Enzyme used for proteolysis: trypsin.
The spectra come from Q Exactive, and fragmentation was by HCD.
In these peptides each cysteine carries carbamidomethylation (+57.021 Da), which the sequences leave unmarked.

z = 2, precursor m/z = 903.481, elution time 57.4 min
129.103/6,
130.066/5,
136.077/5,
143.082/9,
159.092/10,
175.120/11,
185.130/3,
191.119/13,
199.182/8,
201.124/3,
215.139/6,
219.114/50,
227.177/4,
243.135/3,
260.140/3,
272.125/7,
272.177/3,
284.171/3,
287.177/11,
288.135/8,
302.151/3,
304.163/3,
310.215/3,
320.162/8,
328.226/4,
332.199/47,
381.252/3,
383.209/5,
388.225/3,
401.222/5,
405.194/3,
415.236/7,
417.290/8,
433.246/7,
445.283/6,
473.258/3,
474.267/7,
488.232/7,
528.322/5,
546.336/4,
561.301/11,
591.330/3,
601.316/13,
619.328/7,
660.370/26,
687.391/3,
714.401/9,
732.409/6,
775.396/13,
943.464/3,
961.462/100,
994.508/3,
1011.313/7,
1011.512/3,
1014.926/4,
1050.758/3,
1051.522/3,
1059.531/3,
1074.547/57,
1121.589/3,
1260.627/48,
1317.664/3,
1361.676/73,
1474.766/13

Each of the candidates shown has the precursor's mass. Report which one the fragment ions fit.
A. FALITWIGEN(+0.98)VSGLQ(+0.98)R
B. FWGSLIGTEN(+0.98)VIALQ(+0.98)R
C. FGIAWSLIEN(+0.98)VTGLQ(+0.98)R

Option A. The b and y ion matches total 16 for A, 2 for B and 3 for C.

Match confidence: 0.99
What each peak is: 159.092 (immonium W); 175.120 (y1); 185.130 (internal-AL); 191.119 (a2); 199.182 (internal-LI-CO); 215.139 (internal-IT); 219.114 (b2); 227.177 (internal-LI); 243.135 (internal-LQ(+0.98)); 260.140 (internal-TW-CO); 288.135 (internal-TW); 304.163 (y2); 310.215 (internal-LIT-H2O); 328.226 (internal-LIT); 332.199 (b3); 383.209 (internal-ITW-H2O); 401.222 (internal-ITW); 417.290 (a4); 445.283 (b4); 474.267 (y4); 528.322 (b5-H2O); 546.336 (b5); 561.301 (y5); 660.370 (y6); 714.401 (b6-H2O); 732.409 (b6); 775.396 (y7); 961.462 (y9); 1074.547 (y10); 1260.627 (y11); 1361.676 (y12); 1474.766 (y13)